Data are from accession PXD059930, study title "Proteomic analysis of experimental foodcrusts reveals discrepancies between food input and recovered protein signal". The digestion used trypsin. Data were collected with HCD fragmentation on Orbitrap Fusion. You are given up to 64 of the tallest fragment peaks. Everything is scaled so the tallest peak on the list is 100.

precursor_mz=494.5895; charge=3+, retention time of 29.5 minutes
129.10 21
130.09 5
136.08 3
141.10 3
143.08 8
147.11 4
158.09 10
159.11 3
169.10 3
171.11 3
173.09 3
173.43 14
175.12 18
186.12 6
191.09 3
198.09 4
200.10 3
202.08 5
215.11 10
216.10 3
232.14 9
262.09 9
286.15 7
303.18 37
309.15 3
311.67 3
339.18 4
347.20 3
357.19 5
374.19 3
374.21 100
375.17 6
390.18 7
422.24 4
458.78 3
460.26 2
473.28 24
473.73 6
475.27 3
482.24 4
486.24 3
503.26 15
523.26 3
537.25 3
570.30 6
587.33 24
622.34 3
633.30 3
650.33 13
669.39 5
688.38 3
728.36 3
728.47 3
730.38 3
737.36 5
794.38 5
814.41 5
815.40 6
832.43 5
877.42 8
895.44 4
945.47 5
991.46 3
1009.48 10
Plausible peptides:
1) KNM(+15.99)LFSGTNVAAGR, probability 99%
Elemental formula: C62H104N20O20S
Theoretical neutral mass: 1480.7456 Da
Explained intensity: 75%
Bond coverage: 11 of 13
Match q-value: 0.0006
Taxon: Salmo salar
Residues the ladder does not order: K1-M3
Peak annotations: 175.12 [y(1)]; 232.14 [y(2)]; 303.18 [y(3)]; 374.21 [y(4)]; 473.28 [y(5)]; 587.33 [y(6)]; 688.38 [y(7)]; 832.43 [y(9)]; 390.18 [b(3)]; 503.26 [b(4)]; 650.33 [b(5)]; 737.36 [b(6)]; 794.38 [b(7)]; 895.44 [b(8)]; 1009.48 [b(9)]; 158.09 [y(1)-NH3]; 215.11 [y(2)-NH3]; 286.15 [y(3)-NH3]; 357.19 [y(4)-NH3]; 570.30 [y(6)-NH3]; 728.36 [y(8)-NH3]; 814.41 [y(9)-H2O]; 815.40 [y(9)-NH3]; 486.24 [b(4)-NH3]; 633.30 [b(5)-NH3]; 877.42 [b(8)-H2O]; 991.46 [b(9)-H2O]; 475.27 [a(4)]; 622.34 [a(5)]; 143.08 [int AA]; 171.11 [int VA]; 198.09 [int TN-H2O]; 200.10 [int AAG]; 216.10 [int TN]; 262.09 [int NM(+15.99)]; 375.17 [int NM(+15.99)L]